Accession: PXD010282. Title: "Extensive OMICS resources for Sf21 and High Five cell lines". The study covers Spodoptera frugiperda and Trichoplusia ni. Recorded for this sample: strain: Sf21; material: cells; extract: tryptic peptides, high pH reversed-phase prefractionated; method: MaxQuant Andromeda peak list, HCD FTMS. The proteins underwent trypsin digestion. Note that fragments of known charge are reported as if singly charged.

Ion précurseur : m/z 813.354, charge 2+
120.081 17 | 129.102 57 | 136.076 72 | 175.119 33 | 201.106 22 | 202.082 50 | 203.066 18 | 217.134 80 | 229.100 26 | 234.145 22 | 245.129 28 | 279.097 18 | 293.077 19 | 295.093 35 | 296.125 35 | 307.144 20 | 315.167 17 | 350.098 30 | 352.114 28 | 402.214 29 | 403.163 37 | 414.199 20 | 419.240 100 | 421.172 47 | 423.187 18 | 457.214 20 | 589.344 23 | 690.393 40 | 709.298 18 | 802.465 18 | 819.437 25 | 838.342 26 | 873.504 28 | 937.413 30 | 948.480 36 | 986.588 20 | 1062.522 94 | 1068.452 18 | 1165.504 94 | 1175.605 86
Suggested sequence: ESPFPMVEMAEAC[Carbamidomethyl]K
How sure: good
Modified residues: carbamidomethylation on C13
Share of listed intensity explained: 22%
Bonds covered: 6 of 13
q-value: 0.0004
Order not shown by the fragments: E1-F4, M9-A12, C13-K14
Annotation: 1165.504 y10, 129.102 y1-H2O, 296.125 b3-H2O, 937.413 y8, 838.342 y7, 307.144 y2, 1068.452 y9, 709.298 y6, 120.081 imm(F)